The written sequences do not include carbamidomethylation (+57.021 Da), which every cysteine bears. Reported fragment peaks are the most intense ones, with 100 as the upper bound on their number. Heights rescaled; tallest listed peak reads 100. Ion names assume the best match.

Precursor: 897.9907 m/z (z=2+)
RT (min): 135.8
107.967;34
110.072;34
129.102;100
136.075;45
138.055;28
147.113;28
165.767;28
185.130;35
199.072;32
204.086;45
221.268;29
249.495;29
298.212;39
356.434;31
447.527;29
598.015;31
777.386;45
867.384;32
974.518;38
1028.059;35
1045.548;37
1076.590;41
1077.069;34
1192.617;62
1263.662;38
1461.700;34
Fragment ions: y(1) +K = 147.113; y(9) = 974.518; y(10) +A = 1045.548; y(11) +F = 1192.617; y(12) +A = 1263.662; b(2) +AL = 185.130; b(3) +L = 298.212; y(1)-H2O = 129.102; immonium Y = 136.075
Potential peptides:
- ALLAYAFALAGNQDTKK (probable)
Mods: none | Chemical formula: C82H131N21O24 | Error: -0.4 ppm | Bond coverage: 7 of 16 | From protein: Alpha-2-macroglobulin-P (A2m, Q6GQT1) | Position in protein: 1148-1164 | Species: Mus musculus | Residues whose order the peaks leave open: A1-L2, A4-Y5, L9-K16

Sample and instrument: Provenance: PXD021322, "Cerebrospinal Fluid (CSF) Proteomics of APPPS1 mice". This one is from Mus musculus. The study explores proteome changes in the cerebrospinal fluid of APPPS1 transgenic mice, a model of β-amyloidosis, across age and disease. The aim is to relate cerebrospinal fluid protein changes to disease-state microglia signatures. Sample details: material: cerebrospinal fluid; time: adult. enzyme=trypsin. The instrument was Q Exactive, and the fragmentation method was HCD.